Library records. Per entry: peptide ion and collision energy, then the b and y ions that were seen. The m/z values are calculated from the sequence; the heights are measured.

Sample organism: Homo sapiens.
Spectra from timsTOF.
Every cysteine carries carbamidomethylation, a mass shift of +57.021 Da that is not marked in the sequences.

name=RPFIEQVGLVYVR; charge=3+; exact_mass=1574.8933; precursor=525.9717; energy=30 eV
| m/z | abundance | label |
| ---: | ---: | ---: |
| 771.415 | 100 | b6 |
| 805.493 | 87 | y7 |
| 706.425 | 78 | y6 |
| 536.319 | 66 | y4 |
| 933.552 | 60 | y8 |
| 254.161 | 52 | b2 |
| 437.251 | 51 | y3 |
| 401.230 | 48 | b3 |
| 514.314 | 44 | b4 |
| 643.356 | 41 | b5 |
| 1062.594 | 38 | y9 |
| 649.403 | 36 | y5 |
| 927.505 | 36 | b8 |

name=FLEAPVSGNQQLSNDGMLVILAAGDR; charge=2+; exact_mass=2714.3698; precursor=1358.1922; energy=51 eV
| m/z | abundance | label |
| ---: | ---: | ---: |
| 602.326 | 100 | y6 |
| 1284.658 | 88 | b12 |
| 347.167 | 66 | y3 |
| 418.204 | 64 | y4 |
| 801.414 | 63 | b8 |
| 715.410 | 62 | y7 |
| 489.242 | 42 | y5 |
| 558.292 | 41 | b5 |
| 657.361 | 31 | b6 |
| 814.478 | 30 | y8 |
| 744.393 | 29 | b7 |

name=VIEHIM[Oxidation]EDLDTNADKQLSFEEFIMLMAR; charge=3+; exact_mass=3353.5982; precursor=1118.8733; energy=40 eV
| m/z | abundance | label |
| ---: | ---: | ---: |
| 1373.659 | 100 | y11 |
| 934.938 | 82 | b16(2+) |
| 1034.996 | 79 | b18(2+) |
| 377.197 | 68 | y3 |
| 621.321 | 51 | y5 |
| 1614.802 | 50 | y13 |
| 479.261 | 47 | b4 |
| 870.909 | 47 | b15(2+) |
| 1438.679 | 47 | y24(2+) |
| 1139.559 | 45 | y9 |
| 1286.627 | 36 | y10 |
| 1010.516 | 33 | y8 |
| 871.952 | 29 | y14(2+) |
| 983.450 | 29 | b8 |
| 881.474 | 20 | y7 |

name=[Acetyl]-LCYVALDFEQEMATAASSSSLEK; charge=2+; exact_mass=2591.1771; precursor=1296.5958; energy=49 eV
| m/z | abundance | label |
| ---: | ---: | ---: |
| 808.405 | 100 | y8 |
| 578.264 | 97 | b4 |
| 649.301 | 82 | b5 |
| 737.368 | 81 | y7 |
| 762.385 | 75 | b6 |
| 980.490 | 75 | y10 |
| 479.196 | 68 | b3 |
| 879.442 | 67 | y9 |
| 1051.527 | 57 | y11 |
| 877.412 | 52 | b7 |
| 650.336 | 51 | y6 |
| 563.304 | 39 | y5 |
| 316.133 | 35 | b2 |
| 1182.567 | 29 | y12 |
| 1024.481 | 28 | b8 |
| 476.271 | 26 | y4 |
| 1410.625 | 23 | b11 |
| 1153.523 | 20 | b9 |
| 1612.702 | 17 | b13 |
| 1311.610 | 16 | y13 |
| 1281.582 | 13 | b10 |
| 1439.668 | 13 | y14 |
| 147.113 | 13 | y1 |
| 389.239 | 8 | y3 |
| 276.155 | 8 | y2 |
| 1568.711 | 7 | y15 |
| 1541.665 | 4 | b12 |

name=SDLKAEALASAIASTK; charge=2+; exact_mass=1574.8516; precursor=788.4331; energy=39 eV
| m/z | abundance | label |
| ---: | ---: | ---: |
| 406.230 | 100 | y4 |
| 519.314 | 98 | y5 |
| 715.362 | 92 | b7 |
| 644.325 | 91 | b6 |
| 748.420 | 90 | y8 |
| 515.282 | 77 | b5 |
| 677.383 | 67 | y7 |
| 1170.636 | 56 | b12 |
| 861.504 | 55 | y9 |
| 1132.621 | 54 | y12 |
| 1061.584 | 44 | y11 |
| 986.515 | 43 | b10 |

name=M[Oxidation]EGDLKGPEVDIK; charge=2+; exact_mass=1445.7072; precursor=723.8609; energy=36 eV
| m/z | abundance | label |
| ---: | ---: | ---: |
| 260.197 | 100 | y2 |
| 449.134 | 91 | b4 |
| 1113.615 | 90 | y10 |
| 1072.498 | 80 | b10 |
| 700.388 | 78 | y6 |
| 562.218 | 76 | b5 |
| 757.409 | 73 | y7 |
| 334.107 | 65 | b3 |
| 375.224 | 65 | y3 |
| 998.588 | 65 | y9 |
| 474.292 | 63 | y4 |
| 885.504 | 46 | y8 |
| 690.313 | 45 | b6 |
| 277.085 | 42 | b2 |
| 1187.525 | 25 | b11 |

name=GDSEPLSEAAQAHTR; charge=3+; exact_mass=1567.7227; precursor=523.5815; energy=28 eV
| m/z | abundance | label |
| ---: | ---: | ---: |
| 590.807 | 100 | y11(2+) |
| 484.263 | 62 | y4 |
| 260.088 | 54 | b3 |
| 485.739 | 53 | y9(2+) |
| 377.701 | 47 | y7(2+) |
| 612.321 | 47 | y5 |
| 883.438 | 43 | y8 |
| 542.281 | 41 | y10(2+) |
| 486.183 | 36 | b5 |
| 698.844 | 32 | y13(2+) |
| 389.130 | 31 | b4 |
| 970.470 | 29 | y9 |
| 754.395 | 25 | y7 |
| 683.358 | 25 | y6 |
| 655.328 | 22 | y12(2+) |
| 413.226 | 19 | y3 |
| 686.299 | 19 | b7 |
| 1180.607 | 18 | y11 |
| 1083.554 | 17 | y10 |
| 756.358 | 12 | y14(2+) |
| 886.379 | 8 | b9 |

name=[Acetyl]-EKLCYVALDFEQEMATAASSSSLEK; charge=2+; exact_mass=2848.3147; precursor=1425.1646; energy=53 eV
| m/z | abundance | label |
| ---: | ---: | ---: |
| 573.270 | 100 | b4 |
| 879.442 | 71 | y9 |
| 1410.661 | 66 | b11 |
| 413.239 | 50 | b3 |
| 737.368 | 46 | y7 |
| 906.439 | 45 | b7 |
| 563.304 | 42 | y5 |
| 835.402 | 38 | b6 |
| 980.490 | 32 | y10 |
| 1019.523 | 30 | b8 |
| 650.336 | 23 | y6 |

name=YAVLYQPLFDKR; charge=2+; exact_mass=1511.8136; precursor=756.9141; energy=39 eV
| m/z | abundance | label |
| ---: | ---: | ---: |
| 775.446 | 100 | y6 |
| 903.505 | 41 | y7 |
| 1179.652 | 38 | y9 |
| 334.176 | 36 | b3 |
| 1066.568 | 33 | y8 |
| 447.260 | 29 | b4 |
| 610.324 | 25 | b5 |
| 565.309 | 24 | y4 |
| 303.214 | 23 | y2 |
| 418.241 | 17 | y3 |
| 738.382 | 16 | b6 |
| 235.108 | 15 | b2 |
| 835.435 | 14 | b7 |
| 1278.720 | 12 | y10 |
| 678.393 | 11 | y5 |

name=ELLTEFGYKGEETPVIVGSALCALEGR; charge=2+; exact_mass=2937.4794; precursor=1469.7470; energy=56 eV
| m/z | abundance | label |
| ---: | ---: | ---: |
| 733.377 | 100 | b6 |
| 1081.556 | 93 | b9 |
| 1245.662 | 91 | y12 |
| 705.335 | 63 | y6 |
| 1033.510 | 59 | y10 |
| 1267.620 | 38 | b11 |

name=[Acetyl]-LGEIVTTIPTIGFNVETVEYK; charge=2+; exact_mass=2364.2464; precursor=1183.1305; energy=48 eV
| m/z | abundance | label |
| ---: | ---: | ---: |
| 310.176 | 100 | y2 |
| 554.318 | 89 | b5 |
| 455.250 | 77 | b4 |
| 439.219 | 72 | y3 |
| 639.335 | 69 | y5 |
| 756.414 | 50 | b7 |
| 1496.763 | 37 | y13 |
| 869.498 | 34 | b8 |
| 1609.847 | 31 | y14 |
| 655.366 | 26 | b6 |
| 1298.663 | 26 | y11 |
| 1498.815 | 24 | b14 |
| 1185.579 | 18 | y10 |

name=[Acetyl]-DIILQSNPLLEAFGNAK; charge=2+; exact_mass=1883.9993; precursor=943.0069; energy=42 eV
| m/z | abundance | label |
| ---: | ---: | ---: |
| 712.388 | 100 | b6 |
| 497.297 | 73 | b4 |
| 384.213 | 67 | b3 |
| 271.129 | 63 | b2 |
| 389.214 | 61 | y4 |
| 826.430 | 50 | b7 |
| 923.483 | 49 | b8 |
| 536.283 | 46 | y5 |
| 1059.583 | 46 | y10 |
| 849.446 | 43 | y8 |
| 962.531 | 43 | y9 |
| 218.150 | 40 | y2 |
| 625.356 | 40 | b5 |
| 1173.626 | 37 | y11 |
| 1260.658 | 31 | y12 |
| 736.362 | 30 | y7 |
| 1501.801 | 28 | y14 |
| 1388.717 | 27 | y13 |
| 607.320 | 24 | y6 |
| 1496.800 | 20 | b13 |
| 1278.694 | 19 | b11 |

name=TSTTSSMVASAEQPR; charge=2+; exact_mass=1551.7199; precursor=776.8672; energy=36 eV
| m/z | abundance | label |
| ---: | ---: | ---: |
| 758.379 | 100 | y7 |
| 988.488 | 44 | y9 |
| 391.182 | 40 | b4 |
| 529.273 | 38 | y4 |
| 272.172 | 35 | y2 |
| 687.342 | 31 | y6 |
| 857.448 | 28 | y8 |
| 478.214 | 27 | b5 |
| 600.310 | 27 | y5 |
| 400.230 | 27 | y3 |
| 565.246 | 25 | b6 |
| 866.392 | 25 | b9 |
| 1162.552 | 22 | y11 |
| 1364.647 | 21 | y13 |
| 1263.600 | 19 | y12 |
| 696.287 | 18 | b7 |
| 290.135 | 18 | b3 |
| 953.424 | 16 | b10 |
| 1281.563 | 15 | b13 |
| 795.355 | 15 | b8 |
| 1024.462 | 13 | b11 |
| 1451.679 | 9 | y14 |
| 1075.520 | 8 | y10 |

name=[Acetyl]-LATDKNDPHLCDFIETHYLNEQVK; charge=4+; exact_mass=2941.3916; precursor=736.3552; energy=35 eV
| m/z | abundance | label |
| ---: | ---: | ---: |
| 800.378 | 100 | b7 |
| 515.769 | 49 | y8(2+) |
| 517.749 | 41 | b9(2+) |
| 893.473 | 36 | y7 |
| 374.240 | 34 | y3 |
| 443.214 | 31 | b4 |
| 906.417 | 31 | b15(2+) |
| 1034.490 | 30 | b9 |
| 654.306 | 25 | b11(2+) |
| 1220.566 | 23 | b20(2+) |
| 687.357 | 23 | y11(2+) |
| 898.420 | 22 | y14(2+) |
| 630.815 | 21 | y10(2+) |
| 954.962 | 21 | y15(2+) |
| 566.293 | 21 | y9(2+) |
| 730.409 | 20 | y6 |
| 818.404 | 18 | y13(2+) |
| 1131.579 | 18 | y9 |
| 1186.552 | 18 | y19(2+) |
| 785.354 | 17 | b13(2+) |
| 897.431 | 17 | b8 |
| 685.352 | 16 | b6 |
| 760.891 | 15 | y12(2+) |
| 1129.531 | 15 | y18(2+) |
| 1023.491 | 15 | y16(2+) |
| 956.941 | 14 | b16(2+) |
| 1030.532 | 13 | y8 |
| 617.325 | 13 | y5 |